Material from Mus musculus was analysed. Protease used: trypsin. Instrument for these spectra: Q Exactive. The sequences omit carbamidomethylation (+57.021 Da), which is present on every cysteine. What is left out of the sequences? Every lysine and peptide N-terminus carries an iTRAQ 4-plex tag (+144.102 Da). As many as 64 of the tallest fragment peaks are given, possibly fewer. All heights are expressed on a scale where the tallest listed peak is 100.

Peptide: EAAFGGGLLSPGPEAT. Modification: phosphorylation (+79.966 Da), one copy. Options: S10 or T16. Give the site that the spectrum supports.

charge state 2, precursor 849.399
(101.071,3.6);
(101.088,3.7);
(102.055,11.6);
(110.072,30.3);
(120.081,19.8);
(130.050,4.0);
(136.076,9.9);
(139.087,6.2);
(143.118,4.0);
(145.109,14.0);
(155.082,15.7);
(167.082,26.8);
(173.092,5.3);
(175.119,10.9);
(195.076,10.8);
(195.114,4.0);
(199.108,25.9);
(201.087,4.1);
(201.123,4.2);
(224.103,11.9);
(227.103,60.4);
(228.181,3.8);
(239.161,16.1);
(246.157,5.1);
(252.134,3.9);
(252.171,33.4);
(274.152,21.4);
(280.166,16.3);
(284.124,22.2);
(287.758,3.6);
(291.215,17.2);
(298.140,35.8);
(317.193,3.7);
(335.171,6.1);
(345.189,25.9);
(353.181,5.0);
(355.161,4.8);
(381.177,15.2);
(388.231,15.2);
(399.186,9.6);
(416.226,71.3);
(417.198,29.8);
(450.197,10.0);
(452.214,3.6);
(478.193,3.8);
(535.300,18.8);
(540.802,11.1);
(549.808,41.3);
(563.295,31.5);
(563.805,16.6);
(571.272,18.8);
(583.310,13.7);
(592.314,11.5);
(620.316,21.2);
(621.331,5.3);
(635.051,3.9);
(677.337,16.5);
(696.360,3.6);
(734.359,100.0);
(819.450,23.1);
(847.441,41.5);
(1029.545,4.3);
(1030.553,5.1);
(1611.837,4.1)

Ion(s) y4 at 417.198 and y6 at 571.272: match for S10, no match for T16. The position is S10, as in EAAFGGGLLS(+79.97)PGPEAT.

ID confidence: high
Fragment ions: {"y1-18": 102.06, "imm(F)": 120.08, "tag ion": 145.11, "int(PG)": 155.08, "y2-18": 173.09, "int(PE-28)": 199.11, "int(EA)": 201.09, "int(PE)": 227.10, "a1": 246.16, "int(PGP)": 252.13, "b1": 274.15, "int(GPE)": 284.12, "int(PEA)": 298.14, "a2": 317.19, "b2": 345.19, "int(GPEA)": 355.16, "int(PGPE)": 381.18, "a3": 388.23, "y4-18": 399.19, "b3": 416.23, "y4": 417.20, "int(PGPEA)": 452.21, "a4": 535.30, "b4": 563.30, "y6": 571.27, "b5": 620.32, "b6": 677.34, "b7": 734.36, "a8": 819.45, "b8": 847.44, "b10-98": 1029.55, "b10-98+i": 1030.55}